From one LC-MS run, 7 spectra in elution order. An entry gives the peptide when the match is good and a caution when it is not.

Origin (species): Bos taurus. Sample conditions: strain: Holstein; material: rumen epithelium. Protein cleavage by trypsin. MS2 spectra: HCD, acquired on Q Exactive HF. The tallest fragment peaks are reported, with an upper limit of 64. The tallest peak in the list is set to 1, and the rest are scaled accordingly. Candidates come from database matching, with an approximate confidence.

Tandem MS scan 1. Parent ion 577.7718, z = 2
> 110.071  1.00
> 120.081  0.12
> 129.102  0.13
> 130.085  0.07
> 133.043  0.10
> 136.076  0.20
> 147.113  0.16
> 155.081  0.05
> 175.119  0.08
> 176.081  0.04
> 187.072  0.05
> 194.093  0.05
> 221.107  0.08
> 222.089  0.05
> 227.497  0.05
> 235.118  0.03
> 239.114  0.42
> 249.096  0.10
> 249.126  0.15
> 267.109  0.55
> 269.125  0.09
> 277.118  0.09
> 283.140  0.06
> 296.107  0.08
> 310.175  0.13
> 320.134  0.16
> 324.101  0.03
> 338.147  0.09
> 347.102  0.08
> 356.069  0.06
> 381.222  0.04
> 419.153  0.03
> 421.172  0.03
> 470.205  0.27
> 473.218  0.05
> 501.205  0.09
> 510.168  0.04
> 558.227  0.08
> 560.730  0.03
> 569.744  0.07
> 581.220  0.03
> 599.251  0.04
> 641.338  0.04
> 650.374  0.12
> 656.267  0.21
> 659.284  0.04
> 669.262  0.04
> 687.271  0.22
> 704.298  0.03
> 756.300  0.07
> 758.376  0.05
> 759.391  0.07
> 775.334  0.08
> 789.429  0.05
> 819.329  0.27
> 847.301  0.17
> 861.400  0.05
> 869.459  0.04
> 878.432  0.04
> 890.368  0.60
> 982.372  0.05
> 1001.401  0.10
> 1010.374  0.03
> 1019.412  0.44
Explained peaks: no ion series assigned
Match: not identified
Observed mass: 1153.529 Da

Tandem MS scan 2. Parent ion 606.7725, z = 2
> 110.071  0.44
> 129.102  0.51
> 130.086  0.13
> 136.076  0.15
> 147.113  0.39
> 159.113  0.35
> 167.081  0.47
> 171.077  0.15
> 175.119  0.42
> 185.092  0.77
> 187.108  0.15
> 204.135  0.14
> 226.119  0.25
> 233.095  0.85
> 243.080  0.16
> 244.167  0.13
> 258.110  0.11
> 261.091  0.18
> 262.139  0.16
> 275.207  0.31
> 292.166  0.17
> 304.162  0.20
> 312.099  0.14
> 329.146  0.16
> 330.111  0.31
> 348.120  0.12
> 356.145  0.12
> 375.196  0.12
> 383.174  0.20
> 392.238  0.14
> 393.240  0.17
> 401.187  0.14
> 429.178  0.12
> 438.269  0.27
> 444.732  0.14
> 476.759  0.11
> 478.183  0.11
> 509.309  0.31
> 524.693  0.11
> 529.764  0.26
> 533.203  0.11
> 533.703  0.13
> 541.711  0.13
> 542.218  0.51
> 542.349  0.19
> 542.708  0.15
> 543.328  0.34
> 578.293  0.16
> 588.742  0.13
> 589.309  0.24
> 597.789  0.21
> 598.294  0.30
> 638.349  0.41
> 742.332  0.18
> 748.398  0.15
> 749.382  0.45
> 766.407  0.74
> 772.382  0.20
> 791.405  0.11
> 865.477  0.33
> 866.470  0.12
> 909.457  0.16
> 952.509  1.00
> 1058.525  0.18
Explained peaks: 129.102 (y1-H2O) | 110.071 (immonium H) | 147.113 (y1) | 772.382 (y7) | 909.457 (y8) | 244.167 (y2) | 130.086 (y1-NH3)
Match: MDGHDSPQTPK, very weak, 20%; NN[Deamidated]QIDHIDDK, very weak, 15%
Observed mass: 1211.530 Da

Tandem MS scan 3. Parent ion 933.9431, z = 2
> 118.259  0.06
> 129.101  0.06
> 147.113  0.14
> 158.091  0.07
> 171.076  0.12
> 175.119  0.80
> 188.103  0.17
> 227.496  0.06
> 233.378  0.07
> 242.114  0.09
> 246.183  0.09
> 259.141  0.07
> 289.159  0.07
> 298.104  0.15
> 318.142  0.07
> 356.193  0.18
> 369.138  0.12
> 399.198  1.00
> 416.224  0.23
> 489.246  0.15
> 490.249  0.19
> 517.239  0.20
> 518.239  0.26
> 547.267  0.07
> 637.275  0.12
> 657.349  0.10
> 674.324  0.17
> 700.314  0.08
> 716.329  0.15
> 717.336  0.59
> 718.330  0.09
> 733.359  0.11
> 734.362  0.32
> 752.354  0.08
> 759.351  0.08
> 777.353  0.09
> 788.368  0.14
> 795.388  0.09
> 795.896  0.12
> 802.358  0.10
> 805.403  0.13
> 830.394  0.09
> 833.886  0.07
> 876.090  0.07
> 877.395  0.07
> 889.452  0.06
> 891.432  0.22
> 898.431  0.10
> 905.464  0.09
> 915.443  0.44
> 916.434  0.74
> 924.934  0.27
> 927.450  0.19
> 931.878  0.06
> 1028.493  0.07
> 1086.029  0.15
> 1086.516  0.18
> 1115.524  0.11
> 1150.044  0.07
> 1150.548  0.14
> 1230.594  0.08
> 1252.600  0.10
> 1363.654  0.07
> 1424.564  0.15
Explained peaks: no ion series assigned
Match: unidentified
Observed mass: 1865.872 Da

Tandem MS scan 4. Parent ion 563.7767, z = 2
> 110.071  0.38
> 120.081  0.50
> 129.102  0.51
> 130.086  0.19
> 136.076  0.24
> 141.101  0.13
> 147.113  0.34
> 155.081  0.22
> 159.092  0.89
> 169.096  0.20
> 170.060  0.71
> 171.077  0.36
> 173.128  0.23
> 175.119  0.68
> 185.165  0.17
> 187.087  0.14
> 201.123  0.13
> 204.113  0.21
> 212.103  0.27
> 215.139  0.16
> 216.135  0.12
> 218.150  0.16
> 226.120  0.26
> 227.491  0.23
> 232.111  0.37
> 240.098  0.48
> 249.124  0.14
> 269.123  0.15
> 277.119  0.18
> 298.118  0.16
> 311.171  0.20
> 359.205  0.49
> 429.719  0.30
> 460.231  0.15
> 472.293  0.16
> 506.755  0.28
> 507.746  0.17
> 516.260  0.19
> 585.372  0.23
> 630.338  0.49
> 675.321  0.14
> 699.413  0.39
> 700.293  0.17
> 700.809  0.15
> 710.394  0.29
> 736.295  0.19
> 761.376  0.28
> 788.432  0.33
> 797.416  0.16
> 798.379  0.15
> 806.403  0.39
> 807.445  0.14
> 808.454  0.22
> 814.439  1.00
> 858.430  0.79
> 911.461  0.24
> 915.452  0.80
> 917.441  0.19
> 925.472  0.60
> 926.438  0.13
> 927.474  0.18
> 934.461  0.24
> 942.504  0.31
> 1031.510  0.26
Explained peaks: 915.452 (y9) | 858.430 (y8) | 175.119 (y1) | 630.338 (y6) | 429.719 (y8^2) | 761.376 (y7) | 506.755 (y10^2) | 212.103 (b3) | 269.123 (b4) | 460.231 (y4)
Match: GGPGPMGLMGPR, very strong, 99%
Elemental formula: C47H79N15O13S2; Calculated mass: 1125.5423 Da; Mass error: -3.1 ppm; Matched intensity: 22%; Cleavages seen: 7 of 11; Observed mass: 1125.539 Da

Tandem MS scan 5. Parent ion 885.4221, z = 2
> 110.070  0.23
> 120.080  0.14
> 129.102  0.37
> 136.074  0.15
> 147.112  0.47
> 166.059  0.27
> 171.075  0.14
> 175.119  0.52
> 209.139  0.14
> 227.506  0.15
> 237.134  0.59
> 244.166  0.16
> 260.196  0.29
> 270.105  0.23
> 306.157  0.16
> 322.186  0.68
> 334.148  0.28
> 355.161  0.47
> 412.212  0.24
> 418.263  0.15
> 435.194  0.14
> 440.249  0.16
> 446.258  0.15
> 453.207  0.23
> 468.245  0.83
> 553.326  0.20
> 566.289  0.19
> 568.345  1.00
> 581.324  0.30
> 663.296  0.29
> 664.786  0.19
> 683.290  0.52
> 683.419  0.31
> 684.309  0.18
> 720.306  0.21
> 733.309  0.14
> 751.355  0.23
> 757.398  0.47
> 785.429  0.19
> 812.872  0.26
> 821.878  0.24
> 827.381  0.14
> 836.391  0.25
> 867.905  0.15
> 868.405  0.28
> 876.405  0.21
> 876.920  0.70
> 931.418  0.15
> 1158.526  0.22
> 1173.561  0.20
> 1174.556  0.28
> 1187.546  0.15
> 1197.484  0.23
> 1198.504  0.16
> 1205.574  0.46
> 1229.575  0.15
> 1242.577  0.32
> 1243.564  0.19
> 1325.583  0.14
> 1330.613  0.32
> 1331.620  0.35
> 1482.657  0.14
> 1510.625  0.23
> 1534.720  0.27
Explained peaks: 147.112 (y1) | 129.102 (y1-H2O) | 1331.620 (y12 13C) | 1330.613 (y12) | 260.196 (y2) | 1510.625 (b15) | 1197.484 (b12) | 270.105 (b3) | 1158.526 (y10) | 876.405 (parent-H2O^2) | 1229.575 (y11) | 120.080 (immonium F)
Match: GPDGLTAFEATDNQAIK with a sodium ion in place of a proton (+21.982 Da); the site is not settled, weak, 40%
Observed mass: 1768.830 Da

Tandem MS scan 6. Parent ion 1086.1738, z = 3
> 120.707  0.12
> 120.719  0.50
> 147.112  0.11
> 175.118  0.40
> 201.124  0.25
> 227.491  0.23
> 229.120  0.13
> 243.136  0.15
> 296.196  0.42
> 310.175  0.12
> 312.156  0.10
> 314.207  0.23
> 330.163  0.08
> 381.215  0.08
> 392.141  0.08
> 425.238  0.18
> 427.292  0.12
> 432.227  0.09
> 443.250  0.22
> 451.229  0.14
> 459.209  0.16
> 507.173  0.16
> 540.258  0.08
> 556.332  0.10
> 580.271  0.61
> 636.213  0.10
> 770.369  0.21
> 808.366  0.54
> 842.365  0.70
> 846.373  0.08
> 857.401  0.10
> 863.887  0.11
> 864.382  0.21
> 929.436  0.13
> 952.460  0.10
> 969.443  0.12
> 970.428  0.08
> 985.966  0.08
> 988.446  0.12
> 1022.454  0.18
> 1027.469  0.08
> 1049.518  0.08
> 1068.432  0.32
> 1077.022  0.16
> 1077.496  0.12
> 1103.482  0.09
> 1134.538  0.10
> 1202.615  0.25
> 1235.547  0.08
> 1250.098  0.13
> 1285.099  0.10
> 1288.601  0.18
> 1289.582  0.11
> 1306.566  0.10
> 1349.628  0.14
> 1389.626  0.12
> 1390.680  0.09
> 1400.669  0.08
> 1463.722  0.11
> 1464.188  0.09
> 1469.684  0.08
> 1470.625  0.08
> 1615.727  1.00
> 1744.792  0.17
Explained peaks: 1202.615 (y11) | 459.209 (b4) | 1349.628 (y24^2) | 988.446 (b9) | 147.112 (y1) | 1134.538 (y20^2) | 1285.099 (y23^2) | 312.156 (b3-H2O) | 970.428 (b9-H2O) | 1027.469 (b18^2) | 330.163 (b3) | 540.258 (b5-H2O)
Match: ETVEVEATEGNEEKLEHEPAVAVC[Carbamidomethyl]EELSK as its M+1 isotope, strong, 90%
Elemental formula: C136H219N35O55S; Calculated mass: 3254.5136 Da; Matched intensity: 12%; Cleavages seen: 7 of 28; Observed mass: 3255.500 Da (M+1 peak)

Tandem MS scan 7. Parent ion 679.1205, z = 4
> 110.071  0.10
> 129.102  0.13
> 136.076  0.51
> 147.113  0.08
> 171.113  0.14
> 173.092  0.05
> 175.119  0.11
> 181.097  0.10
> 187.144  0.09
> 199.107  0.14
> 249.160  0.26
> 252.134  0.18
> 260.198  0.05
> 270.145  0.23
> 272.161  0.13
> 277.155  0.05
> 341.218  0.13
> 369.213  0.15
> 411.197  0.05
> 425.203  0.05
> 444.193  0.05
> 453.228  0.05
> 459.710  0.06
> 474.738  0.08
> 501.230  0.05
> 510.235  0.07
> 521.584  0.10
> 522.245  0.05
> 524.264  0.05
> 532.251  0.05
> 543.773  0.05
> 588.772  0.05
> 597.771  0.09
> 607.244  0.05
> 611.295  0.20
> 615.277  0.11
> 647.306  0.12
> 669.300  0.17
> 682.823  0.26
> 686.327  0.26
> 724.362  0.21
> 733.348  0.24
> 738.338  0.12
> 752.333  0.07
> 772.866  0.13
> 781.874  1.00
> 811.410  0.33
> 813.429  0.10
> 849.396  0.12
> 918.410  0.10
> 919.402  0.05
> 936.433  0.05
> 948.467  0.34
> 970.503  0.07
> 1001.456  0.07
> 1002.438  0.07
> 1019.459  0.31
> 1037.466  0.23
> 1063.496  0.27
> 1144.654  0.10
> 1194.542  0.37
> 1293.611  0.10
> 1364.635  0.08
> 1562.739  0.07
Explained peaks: 136.076 (immonium Y) | 249.160 (a2) | 129.102 (y1-H2O) | 110.071 (immonium H) | 1144.654 (y10) | 187.144 (y3^2) | 147.113 (y1) | 970.503 (y17^2) | 260.198 (y2) | 277.155 (b2)
Match: IYSALILHDDEVTVTEDKINALIK, moderate, 75%
Observed mass: 2712.453 Da